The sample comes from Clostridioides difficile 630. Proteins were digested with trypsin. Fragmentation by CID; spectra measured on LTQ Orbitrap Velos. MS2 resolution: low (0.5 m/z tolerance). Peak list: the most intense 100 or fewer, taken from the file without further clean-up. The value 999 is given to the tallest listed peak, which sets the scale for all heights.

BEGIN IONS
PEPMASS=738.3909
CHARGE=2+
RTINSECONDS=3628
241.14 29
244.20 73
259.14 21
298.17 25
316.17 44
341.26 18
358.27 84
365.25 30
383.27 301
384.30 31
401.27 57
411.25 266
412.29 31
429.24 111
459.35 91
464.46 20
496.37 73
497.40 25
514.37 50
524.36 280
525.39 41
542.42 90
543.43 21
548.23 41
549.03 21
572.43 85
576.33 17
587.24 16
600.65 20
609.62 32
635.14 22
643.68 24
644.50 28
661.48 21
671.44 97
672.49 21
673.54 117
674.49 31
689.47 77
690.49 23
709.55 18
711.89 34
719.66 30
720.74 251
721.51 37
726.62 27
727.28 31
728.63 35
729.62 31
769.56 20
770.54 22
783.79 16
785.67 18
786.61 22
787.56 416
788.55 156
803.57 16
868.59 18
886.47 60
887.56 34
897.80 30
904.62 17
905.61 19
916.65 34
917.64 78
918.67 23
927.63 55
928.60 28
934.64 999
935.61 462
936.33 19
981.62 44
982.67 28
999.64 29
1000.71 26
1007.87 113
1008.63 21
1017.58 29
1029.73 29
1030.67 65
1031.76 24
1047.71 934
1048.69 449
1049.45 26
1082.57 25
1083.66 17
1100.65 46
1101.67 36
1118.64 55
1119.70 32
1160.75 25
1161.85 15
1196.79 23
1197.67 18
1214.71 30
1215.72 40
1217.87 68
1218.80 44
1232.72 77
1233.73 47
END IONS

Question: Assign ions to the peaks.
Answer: y2 +PK = 244.20, y3 +N = 358.27, y4 +T = 459.35, y5 +L = 572.43, y6 +T = 673.54, y7 +N = 787.56, y8 +F = 934.64, y9 +I = 1047.71, y10 +I = 1160.75, y11 +G = 1217.87, b2 +EE = 259.14, b3 +G = 316.17, b4 +I = 429.24, b5 +I = 542.42, b6 +F = 689.47, b7 +N = 803.57, b8 +T = 904.62, b9 +L = 1017.58, b10 +T = 1118.64, b11 +N = 1232.72, y7-18 = 769.56, y7-17 = 770.54, y8-18 = 916.65, y8-17 = 917.64, y9-18 = 1029.73, y9-17 = 1030.67, b2-18 = 241.14, b3-18 = 298.17, b4-18 = 411.25, b5-18 = 524.36, b6-18 = 671.44, b8-18 = 886.47, b9-18 = 999.64, b10-18 = 1100.65, b11-18 = 1214.71, b11-17 = 1215.72, a4 = 401.27, a5 = 514.37, a6 = 661.48, b5 isotope = 543.43, b6-18 isotope = 672.49, y6 isotope = 674.49, b6 isotope = 690.49, y7 isotope = 788.55, y8-17 isotope = 918.67, y8 isotope = 935.61, y9-17 isotope = 1031.76, y9 isotope = 1048.69, b10 isotope = 1119.70, y10 isotope = 1161.85, y11 isotope = 1218.80, b11 isotope = 1233.73

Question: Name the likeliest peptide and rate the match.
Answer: EEGIIFNTLTNPK - 99%

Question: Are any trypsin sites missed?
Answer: Zero.

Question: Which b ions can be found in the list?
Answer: b2, b3, b4, b5, b6, b7, b8, b9, b10 and b11.